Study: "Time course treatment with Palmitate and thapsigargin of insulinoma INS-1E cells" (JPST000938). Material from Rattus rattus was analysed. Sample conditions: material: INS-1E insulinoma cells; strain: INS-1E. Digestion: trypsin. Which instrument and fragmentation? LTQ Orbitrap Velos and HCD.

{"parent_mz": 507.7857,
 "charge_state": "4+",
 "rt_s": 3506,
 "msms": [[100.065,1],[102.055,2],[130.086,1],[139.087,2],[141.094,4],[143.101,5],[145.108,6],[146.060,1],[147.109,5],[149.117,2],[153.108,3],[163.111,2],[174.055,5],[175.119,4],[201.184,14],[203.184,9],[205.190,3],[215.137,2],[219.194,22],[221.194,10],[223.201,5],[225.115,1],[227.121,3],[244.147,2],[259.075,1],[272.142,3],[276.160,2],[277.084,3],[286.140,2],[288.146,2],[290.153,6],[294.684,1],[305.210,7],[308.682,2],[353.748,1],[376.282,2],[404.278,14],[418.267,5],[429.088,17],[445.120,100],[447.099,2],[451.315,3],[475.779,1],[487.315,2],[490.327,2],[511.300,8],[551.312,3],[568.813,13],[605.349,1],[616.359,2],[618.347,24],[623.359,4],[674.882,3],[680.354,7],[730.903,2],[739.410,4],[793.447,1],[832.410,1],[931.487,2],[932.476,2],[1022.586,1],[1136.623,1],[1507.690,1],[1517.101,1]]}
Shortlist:
1. [iTRAQ8plex]-VM[Oxidation]EIVDADEK[iTRAQ8plex]VR, probability 99%
Elemental formula: C73[13C]14H150N22[15N]2O28S | Calculated monoisotopic mass: 2027.1183 Da | Explained intensity: 29% | Cleavages seen: 10 of 11 | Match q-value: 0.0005 | From protein: FACT complex subunit (Supt16h, D4A4J0) | Location: 202-213 | Measured neutral mass: 2027.114 Da
Peak annotations:
ion	m/z
Imm-E	102.055
y1	175.119
int(VDA)	286.140
intact tag	305.210
y3^2	353.748
a1	376.282
b1	404.278
y4^2	418.267
y5^2	475.779
b2-CH4SO	487.315
y6^2	511.300
b2	551.312
y7^2	568.813
b3-CH4SO	616.359
y8^2	618.347
y9^2	674.882
b3	680.354
y10-NH3^2	730.903
y10^2	739.410
b4	793.447
y7	1136.623